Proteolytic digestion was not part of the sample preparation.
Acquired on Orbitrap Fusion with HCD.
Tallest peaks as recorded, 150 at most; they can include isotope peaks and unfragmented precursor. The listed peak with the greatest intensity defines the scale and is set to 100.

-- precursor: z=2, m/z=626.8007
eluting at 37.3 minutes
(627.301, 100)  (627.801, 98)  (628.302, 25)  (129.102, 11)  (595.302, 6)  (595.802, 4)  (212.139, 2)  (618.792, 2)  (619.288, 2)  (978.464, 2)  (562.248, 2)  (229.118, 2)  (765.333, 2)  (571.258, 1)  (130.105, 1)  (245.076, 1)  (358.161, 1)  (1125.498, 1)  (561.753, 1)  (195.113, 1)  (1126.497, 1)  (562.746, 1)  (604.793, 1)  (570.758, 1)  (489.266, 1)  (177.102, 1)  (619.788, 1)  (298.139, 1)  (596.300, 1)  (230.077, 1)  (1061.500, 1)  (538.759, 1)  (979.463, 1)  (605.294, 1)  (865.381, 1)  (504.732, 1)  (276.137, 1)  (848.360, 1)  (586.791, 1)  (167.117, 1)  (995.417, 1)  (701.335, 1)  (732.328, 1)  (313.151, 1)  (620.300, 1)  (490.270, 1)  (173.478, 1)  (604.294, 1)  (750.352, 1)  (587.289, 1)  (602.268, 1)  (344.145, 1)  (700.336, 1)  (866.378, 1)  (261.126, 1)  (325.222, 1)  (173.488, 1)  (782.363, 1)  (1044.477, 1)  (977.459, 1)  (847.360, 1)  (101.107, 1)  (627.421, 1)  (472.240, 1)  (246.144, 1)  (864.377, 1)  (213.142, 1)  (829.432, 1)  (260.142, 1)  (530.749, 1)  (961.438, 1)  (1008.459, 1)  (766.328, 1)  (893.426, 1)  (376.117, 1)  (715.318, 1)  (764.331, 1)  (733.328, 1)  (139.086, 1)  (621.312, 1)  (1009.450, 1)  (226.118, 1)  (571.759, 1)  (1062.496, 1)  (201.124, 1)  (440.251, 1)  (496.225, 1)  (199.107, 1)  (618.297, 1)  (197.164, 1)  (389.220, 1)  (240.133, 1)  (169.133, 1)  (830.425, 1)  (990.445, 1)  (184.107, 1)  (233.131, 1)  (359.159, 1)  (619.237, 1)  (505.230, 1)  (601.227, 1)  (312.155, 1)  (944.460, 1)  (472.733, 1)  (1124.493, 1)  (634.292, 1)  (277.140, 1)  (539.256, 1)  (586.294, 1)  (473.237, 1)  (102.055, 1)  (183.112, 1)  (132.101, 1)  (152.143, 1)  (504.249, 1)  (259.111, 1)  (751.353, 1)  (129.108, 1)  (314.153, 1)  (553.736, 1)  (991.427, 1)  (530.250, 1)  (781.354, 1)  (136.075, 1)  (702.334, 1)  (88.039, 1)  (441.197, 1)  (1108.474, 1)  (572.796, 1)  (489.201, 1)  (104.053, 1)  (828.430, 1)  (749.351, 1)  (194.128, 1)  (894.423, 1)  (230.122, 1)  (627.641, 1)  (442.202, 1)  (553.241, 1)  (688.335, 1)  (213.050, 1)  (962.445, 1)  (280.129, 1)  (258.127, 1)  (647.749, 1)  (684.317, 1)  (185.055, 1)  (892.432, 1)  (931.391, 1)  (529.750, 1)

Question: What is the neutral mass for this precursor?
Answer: The calculation (m/z − 1.00728) × 2 returns 1251.587 Da.

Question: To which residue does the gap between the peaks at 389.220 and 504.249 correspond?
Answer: The step is 115.029; aspartate (D) has residue mass 115.027 and matches it.

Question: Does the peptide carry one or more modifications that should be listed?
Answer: Yes, this peptide carries oxidation on M2.

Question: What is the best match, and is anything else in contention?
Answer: KM(ox)LDEMKDNL
Probability correct: 0.99

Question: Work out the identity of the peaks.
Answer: 88.039 immonium D, 101.107 a1, 102.055 immonium E, 104.053 immonium M, 132.101 y1, 212.139 b2-CH4SO, 213.142 b2-CH4SO iso1, 229.118 y2-NH3, 230.122 y2-NH3 iso1, 246.144 y2, 258.127 b2-H2O, 259.111 b2-NH3, 276.137 b2, 277.140 b2 iso1, 325.222 b3-CH4SO, 344.145 y3-NH3, 389.220 b3, 440.251 b4-CH4SO, 472.240 y4-NH3, 489.266 y4, 490.270 y4 iso1, 504.249 b4, 620.300 y5, 700.336 b6-CH4SO, 732.328 y6-NH3, 733.328 y6-NH3 iso1, 749.351 y6, 764.331 b6, 828.430 b7-CH4SO, 864.377 y7, 892.432 b7, 977.459 y8, 1124.493 y9

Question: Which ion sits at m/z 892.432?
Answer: The ion b7 accounts for m/z 892.432: the first 7 residues (KMLDEMK), charge 1+.

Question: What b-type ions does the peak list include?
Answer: b2, b3, b4, b6 and b7.

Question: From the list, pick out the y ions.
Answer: y1, y2, y4, y5, y6, y7, y8 and y9.